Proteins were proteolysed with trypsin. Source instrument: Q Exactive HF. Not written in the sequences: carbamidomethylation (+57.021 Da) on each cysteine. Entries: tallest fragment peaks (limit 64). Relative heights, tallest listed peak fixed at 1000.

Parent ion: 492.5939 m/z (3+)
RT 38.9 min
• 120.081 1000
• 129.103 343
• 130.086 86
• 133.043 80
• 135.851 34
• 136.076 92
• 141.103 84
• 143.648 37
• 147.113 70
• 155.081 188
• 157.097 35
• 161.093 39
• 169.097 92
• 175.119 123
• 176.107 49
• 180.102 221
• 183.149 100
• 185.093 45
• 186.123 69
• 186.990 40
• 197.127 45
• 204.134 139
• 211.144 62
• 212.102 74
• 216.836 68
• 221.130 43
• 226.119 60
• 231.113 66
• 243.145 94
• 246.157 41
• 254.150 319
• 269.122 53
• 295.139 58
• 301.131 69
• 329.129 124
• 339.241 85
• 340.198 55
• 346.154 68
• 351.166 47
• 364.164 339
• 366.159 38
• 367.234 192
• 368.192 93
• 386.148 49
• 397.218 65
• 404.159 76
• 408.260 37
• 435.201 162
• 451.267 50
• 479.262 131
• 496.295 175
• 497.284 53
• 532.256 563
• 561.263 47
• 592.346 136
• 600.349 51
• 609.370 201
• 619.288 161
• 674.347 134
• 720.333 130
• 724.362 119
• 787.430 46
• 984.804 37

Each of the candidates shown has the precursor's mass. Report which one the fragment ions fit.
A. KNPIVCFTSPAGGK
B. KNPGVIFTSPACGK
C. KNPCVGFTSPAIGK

B, that is, KNPGVIFTSPACGK. Ion types: b and y; matched: 5 for A, 13 for B and 5 for C.

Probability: 99%
Peak identities: {"120.08": "imm(F)", "129.10": "y1-H2O", "130.09": "y1-NH3", "133.04": "imm(C(cam))", "141.10": "int. PA-CO", "147.11": "y1", "155.08": "int. PG", "157.10": "int. GV", "169.10": "int. PA", "185.09": "int. SP", "186.12": "y2-H2O", "204.13": "y2", "212.10": "int. NP", "226.12": "b2-NH3", "243.15": "b2", "254.15": "int. PGV", "269.12": "int. NPG", "329.13": "int. PAC", "340.20": "b3", "346.15": "y3-H2O", "364.16": "y3", "367.23": "int. PGVI", "368.19": "int. NPGV", "386.15": "int. PACG", "397.22": "b4", "435.20": "y4", "479.26": "b5-NH3", "496.30": "b5", "532.26": "y5", "592.35": "b6-NH3", "609.37": "b6", "619.29": "y6", "674.35": "y13++", "720.33": "y7"}